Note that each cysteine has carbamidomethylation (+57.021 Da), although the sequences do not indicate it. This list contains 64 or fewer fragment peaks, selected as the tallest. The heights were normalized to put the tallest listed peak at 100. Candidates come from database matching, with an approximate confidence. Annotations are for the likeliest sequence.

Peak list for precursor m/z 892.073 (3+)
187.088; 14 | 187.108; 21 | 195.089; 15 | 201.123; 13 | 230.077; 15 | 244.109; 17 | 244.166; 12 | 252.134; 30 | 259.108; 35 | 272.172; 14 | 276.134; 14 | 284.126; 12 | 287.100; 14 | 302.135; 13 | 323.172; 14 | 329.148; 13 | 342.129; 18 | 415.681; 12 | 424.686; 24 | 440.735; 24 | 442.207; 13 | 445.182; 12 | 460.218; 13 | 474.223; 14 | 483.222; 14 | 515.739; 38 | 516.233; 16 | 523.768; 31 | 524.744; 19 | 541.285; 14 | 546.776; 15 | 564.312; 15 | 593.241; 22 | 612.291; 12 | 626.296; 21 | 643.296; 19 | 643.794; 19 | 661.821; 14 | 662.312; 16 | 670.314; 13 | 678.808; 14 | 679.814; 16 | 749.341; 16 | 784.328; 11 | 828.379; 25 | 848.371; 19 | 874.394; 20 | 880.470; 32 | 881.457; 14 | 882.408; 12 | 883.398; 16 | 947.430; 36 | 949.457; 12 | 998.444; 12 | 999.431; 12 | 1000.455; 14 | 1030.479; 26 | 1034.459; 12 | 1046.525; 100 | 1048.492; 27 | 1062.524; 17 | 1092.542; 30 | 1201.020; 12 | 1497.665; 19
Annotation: 515.739 b11-H2O^2+; 947.430 b10; 1048.492 b11; 1030.479 b11-H2O; 424.686 b9^2+; 593.241 b6; 874.394 b18-H2O^2+; 848.371 b9; 1497.665 b15; 524.744 b11^2+; 643.296 y6-H2O; 749.341 b15^2+; 883.398 b18^2+; 195.089 b2; 276.134 y2; 287.100 internal NDG; 474.223 b10^2+; 329.148 internal VND; 460.218 internal PNTF; 998.444 b20-H2O^2+; 415.681 b9-H2O^2+
Likeliest peptide: GHSSHSPSAVTYTGQGPNTFVNDGWA
P(correct): 90%
Mods: none
Elemental formula: C116H164N34O40
Cleavages seen: 8 of 25
Taxon: Caenorhabditis elegans
Measured neutral mass: 2673.197 Da

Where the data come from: Organisms in this study: Caenorhabditis elegans and Homo sapiens. The protease used was trypsin. Acquired on Q Exactive HF with HCD.